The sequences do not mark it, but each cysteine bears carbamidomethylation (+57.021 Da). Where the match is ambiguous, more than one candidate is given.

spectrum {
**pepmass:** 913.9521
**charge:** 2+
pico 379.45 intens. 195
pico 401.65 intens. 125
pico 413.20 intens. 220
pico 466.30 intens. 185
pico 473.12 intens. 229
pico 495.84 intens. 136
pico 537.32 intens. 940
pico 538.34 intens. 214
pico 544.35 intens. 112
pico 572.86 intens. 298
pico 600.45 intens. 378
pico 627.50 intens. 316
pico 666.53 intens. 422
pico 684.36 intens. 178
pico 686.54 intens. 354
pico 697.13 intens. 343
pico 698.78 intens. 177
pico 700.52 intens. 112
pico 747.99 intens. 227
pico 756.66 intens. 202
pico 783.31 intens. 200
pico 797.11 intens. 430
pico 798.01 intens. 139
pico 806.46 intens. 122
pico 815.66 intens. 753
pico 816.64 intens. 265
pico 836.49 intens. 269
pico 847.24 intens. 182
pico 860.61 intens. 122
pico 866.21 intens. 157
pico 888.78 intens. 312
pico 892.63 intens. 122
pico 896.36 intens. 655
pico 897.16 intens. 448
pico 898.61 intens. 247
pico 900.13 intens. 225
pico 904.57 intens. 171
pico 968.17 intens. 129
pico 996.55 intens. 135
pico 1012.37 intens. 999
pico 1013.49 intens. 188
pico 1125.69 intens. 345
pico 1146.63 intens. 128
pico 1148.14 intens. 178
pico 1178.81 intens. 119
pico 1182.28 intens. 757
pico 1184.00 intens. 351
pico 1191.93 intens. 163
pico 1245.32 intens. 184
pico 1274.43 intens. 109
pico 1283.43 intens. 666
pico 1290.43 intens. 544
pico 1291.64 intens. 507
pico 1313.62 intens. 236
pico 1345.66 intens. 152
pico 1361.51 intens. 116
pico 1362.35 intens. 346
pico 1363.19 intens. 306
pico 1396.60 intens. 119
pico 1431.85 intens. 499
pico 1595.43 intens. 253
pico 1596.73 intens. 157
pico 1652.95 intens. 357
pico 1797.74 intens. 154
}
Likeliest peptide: DTTLLTGIN[+0.9840]NFVASM[+15.9949]GR 60%; DTTLLTGINN[+0.9840]FVASM[+15.9949]GR 35%
Assignments (first sequence): 413.20 b4-H2O, 466.30 y4, 537.32 y5, 538.34 y5+i, 544.35 b5, 684.36 b7-H2O, 698.78 y13²⁺, 783.31 y7, 1012.37 y9, 1013.49 y9+i, 1125.69 y10, 1182.28 y11, 1283.43 y12, 1290.43 b12, 1361.51 b13, 1396.60 y13, 1652.95 b16

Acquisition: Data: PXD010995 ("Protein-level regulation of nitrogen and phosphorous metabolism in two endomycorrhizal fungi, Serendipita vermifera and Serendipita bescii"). The sample was taken from Serendipita vermifera MAFF 305830. Sample conditions: method: 2D LC-MS/MS, LTQ Orbitrap. The digesting enzyme was trypsin. Expect fragment mass errors of up to 0.5 m/z.